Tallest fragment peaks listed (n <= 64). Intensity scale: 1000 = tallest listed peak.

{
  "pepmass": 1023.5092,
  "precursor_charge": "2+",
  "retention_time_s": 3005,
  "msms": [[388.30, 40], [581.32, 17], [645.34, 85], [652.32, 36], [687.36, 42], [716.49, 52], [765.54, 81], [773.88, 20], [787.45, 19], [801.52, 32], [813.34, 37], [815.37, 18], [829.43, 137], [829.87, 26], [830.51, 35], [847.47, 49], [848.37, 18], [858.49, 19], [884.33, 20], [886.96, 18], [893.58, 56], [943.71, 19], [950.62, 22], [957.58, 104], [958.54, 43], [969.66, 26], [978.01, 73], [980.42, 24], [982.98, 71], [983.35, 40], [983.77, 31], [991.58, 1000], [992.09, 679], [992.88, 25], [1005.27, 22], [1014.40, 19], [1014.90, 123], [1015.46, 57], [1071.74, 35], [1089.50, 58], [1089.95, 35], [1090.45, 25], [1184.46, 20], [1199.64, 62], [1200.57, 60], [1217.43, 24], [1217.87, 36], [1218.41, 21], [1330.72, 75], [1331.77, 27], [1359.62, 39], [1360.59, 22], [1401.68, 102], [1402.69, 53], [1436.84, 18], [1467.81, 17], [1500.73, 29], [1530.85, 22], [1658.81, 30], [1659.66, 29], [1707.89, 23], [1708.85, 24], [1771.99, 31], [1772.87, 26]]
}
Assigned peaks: 829.43 [b7 or y8-H2O], 957.58 [b8], 1401.68 [y14], 645.34 [b5], 1330.72 [y13], 1199.64 [b11], 1089.50 [y11], 1015.46 [y10-NH3], 1402.69 [y14 13C], 716.49 [b6], 847.47 [y8], 687.36 [y7], 388.30 [y4], 1359.62 [b12], 801.52 [a7], 1771.99 [b16], 1658.81 [b15], 1500.73 [y15], 1659.66 [b15 13C], 1772.87 [b16 13C], 1360.59 [b12 13C], 1530.85 [b14], 848.37 [y8 13C]
Sequences that fit: {"M[Oxidation]REIVAIQGGQC[Carbamidomethyl]GNQIGAK": "very strong, 99%"}
Mods: oxidation on M1 and carbamidomethylation on C12; Formula: C83H144N28O28S2; Calculated mass: 2045.0146 Da; Share of listed intensity explained: 29%; Bonds covered: 9 of 18; Residues the ladder does not order: M1-I4, I7-Q8, G9-Q11, G13-N14, G17-K19

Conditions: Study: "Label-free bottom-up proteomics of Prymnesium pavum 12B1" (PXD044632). Sample origin: Prymnesium parvum. The sample: strain: 12B1; material: lyophilized cell pellet; extract: tryptic peptides (urea/SDS lysate). Proteins were proteolysed with trypsin. Acquisition details: instrument Orbitrap Fusion, fragmentation CID. The fragment scans are low resolution (about ±0.5 m/z).